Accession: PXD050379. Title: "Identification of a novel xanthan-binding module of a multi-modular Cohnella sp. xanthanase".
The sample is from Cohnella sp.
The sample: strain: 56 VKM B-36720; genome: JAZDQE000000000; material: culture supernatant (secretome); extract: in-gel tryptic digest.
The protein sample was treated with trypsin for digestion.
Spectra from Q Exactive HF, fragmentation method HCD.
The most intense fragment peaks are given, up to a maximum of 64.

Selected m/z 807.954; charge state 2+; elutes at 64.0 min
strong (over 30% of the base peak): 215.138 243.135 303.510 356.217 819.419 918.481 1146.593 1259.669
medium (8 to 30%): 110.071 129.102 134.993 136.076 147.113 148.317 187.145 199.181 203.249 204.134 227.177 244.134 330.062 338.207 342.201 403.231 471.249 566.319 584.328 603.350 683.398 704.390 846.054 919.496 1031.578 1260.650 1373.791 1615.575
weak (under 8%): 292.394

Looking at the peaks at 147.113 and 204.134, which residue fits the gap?
The residue matching the gap of 57.021 is glycine (G), residue mass 57.021.

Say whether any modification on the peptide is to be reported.
The answer is no.

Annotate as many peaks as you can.
b2	243.135
y8	819.419
y11	1146.593
y9	918.481
a2	215.138
y12	1259.669
b3	356.217
int LLD	342.201
y10	1031.578
y4	403.231
b5	584.328
b3-H2O	338.207
y2	204.134
b5-H2O	566.319
y6	603.350
int LL-CO	199.181
y7	704.390
y1-H2O	129.102
y1	147.113
int LL	227.177

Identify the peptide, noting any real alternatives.
ELLLDLVDTSLAQGK
Estimated confidence: confident, 99%

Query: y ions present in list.
y1, y2, y4, y6, y7, y8, y9, y10, y11 and y12.